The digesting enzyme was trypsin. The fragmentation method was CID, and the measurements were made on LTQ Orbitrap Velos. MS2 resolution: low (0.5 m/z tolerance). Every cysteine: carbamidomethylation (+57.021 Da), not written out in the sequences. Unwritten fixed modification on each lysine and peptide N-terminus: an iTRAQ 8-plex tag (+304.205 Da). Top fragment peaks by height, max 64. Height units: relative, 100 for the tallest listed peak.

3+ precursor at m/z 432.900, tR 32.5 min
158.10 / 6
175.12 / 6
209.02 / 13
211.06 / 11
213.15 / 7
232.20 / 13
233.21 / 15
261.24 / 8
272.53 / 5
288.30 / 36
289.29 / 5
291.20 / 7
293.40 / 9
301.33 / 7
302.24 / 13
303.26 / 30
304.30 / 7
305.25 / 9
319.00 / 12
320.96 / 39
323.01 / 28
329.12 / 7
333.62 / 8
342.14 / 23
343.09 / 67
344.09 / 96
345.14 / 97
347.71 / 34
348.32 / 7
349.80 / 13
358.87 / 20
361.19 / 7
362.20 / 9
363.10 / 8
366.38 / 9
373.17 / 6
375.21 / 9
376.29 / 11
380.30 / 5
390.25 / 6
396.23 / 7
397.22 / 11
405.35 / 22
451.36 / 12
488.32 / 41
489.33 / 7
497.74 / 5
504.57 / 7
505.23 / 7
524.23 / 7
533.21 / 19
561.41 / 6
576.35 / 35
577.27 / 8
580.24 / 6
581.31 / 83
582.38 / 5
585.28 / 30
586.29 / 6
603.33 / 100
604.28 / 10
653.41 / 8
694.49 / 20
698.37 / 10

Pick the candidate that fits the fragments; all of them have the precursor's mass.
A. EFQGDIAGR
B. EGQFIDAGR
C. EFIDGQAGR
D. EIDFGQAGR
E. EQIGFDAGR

Candidate C.

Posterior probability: 99%
Peaks accounted for:
y(1): 175.12
y(2): 232.20
y(3): 303.26
y(5): 488.32
y(6): 603.33
y(6)²⁺: 302.24
y(7)²⁺: 358.87
b(2): 581.31
b(3): 694.49
b(4)²⁺: 405.35
y(1)-NH3: 158.10
y(7)-H2O: 698.37
y(5)+i: 489.33
b(2)+i: 582.38
y(6)+i: 604.28